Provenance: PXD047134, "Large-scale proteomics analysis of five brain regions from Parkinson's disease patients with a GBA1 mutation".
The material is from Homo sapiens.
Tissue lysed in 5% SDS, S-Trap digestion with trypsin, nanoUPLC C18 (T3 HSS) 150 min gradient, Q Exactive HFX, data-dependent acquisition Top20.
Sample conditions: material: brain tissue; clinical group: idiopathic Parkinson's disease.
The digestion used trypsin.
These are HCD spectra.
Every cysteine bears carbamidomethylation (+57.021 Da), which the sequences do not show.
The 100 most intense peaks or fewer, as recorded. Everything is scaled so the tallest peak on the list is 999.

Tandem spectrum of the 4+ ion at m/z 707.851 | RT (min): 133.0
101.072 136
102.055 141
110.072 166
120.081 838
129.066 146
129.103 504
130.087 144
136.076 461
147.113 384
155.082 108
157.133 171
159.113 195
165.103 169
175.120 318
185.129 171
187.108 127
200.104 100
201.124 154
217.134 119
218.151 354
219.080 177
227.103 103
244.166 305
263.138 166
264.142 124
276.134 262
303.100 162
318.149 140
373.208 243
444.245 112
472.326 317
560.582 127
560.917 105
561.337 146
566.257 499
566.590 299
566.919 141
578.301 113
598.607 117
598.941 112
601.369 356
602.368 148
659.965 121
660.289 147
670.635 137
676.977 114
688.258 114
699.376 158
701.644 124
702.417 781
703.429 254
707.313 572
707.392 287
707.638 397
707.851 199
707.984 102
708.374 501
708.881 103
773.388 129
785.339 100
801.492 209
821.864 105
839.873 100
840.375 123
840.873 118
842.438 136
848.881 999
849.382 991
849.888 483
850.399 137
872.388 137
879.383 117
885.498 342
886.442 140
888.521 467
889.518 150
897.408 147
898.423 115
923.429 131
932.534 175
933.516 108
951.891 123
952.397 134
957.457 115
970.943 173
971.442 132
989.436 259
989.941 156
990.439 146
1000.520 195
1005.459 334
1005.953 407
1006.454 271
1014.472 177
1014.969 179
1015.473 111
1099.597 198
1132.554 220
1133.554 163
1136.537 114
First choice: KGYFEDRRPSANCDPFSVTEALIR - 90%
Modifications: only the fixed ones; Elemental formula: C123H190N36O39S; Monoisotopic mass: 2827.3712 Da; Explained intensity: 45%; Cleavages seen: 8 of 23; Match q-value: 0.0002; Precursor neutral mass: 2827.375 Da; Order not shown by the fragments: K1-D14, A21-I23
Interpreted peaks:
848.881 b14++
849.382 b14++ isotope
120.081 imm(F)
702.417 y6
566.257 b14+++
849.888 b14++ 2nd isotope
888.521 y8
136.076 imm(Y)
1005.953 b17-H2O++ isotope
601.369 y5
1005.459 b17-H2O++
175.120 y1
472.326 y4
566.590 b14+++ isotope
1006.454 b17-H2O++ 2nd isotope
1132.554 b9-NH3
801.492 y7
707.851 precursor++++
970.943 b16++
1133.554 b9-NH3 isotope
889.518 y8 isotope
602.368 y5 isotope
897.408 b15++
566.919 b14+++ 2nd isotope
102.055 imm(E)
971.442 b16++ isotope
840.375 b14-NH3++
840.873 b14-NH3++ isotope
598.607 b15+++
598.941 b15+++ isotope
839.873 b14-H2O++